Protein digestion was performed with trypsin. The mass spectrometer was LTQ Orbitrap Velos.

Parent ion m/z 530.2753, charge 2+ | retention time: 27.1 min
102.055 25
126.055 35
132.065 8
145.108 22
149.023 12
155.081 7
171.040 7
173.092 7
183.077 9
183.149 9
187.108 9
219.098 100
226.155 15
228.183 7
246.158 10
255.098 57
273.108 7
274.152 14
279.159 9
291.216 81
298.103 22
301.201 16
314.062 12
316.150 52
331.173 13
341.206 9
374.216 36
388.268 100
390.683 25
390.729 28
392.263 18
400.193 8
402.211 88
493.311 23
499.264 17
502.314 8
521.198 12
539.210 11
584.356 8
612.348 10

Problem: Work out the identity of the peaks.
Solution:
- immonium E, 102.055
- intact tag, 145.108
- b2-H2O, 255.098
- b2, 273.108
- y1, 291.216
- a3, 316.150
- y2, 388.268
- y3, 502.314
- y4-NH3, 584.356

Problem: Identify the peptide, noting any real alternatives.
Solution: (+42.01)-TEADVNPK(+144.10)
Estimated probability: 0.99

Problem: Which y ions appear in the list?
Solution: y1, y2 and y3.